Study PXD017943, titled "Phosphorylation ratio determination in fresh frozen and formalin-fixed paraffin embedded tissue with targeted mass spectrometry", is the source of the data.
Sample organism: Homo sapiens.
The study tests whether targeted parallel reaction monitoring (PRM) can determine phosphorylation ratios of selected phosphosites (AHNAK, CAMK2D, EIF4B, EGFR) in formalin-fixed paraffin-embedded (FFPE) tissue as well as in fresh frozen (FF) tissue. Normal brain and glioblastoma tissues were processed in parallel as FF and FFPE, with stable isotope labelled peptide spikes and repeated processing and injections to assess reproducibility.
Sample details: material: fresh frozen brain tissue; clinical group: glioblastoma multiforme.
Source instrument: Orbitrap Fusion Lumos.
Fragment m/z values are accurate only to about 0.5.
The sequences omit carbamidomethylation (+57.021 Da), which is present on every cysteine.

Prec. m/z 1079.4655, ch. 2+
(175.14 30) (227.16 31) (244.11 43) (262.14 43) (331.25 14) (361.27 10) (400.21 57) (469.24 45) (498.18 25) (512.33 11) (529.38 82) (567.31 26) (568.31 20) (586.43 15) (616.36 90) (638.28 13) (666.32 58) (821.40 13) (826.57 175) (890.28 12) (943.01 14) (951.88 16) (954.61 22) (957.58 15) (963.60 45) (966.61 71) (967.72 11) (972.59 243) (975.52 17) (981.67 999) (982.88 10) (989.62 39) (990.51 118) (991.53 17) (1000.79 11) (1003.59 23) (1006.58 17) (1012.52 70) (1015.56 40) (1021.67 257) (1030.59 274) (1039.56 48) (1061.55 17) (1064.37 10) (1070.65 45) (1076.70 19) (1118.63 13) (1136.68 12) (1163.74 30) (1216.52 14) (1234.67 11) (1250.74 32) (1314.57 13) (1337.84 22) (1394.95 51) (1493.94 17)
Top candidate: SRSS(ph)S(ph)VGSSSSYPISPAVSR
Chance of being right: 0.75
Alternatives: SRS(ph)SS(ph)VGSSSSYPISPAVSR - 0.15
Taxon: Homo sapiens
Fragment assignments (top candidate): 1030.59 [parent-98^2], 972.59 [y9-17], 826.57 [y8], 616.36 [y6], 529.38 [y5], 666.32 [b6-98], 400.21 [b4-98], 1394.95 [y14], 1070.65 [parent-18^2], 262.14 [y2], 989.62 [y9], 1250.74 [y12], 227.16 [b2-17], 175.14 [y1], 1163.74 [y11], 567.31 [b5-98], 498.18 [b4], 1337.84 [y13], 331.25 [b3], 361.27 [y3], 1064.37 [b10-18]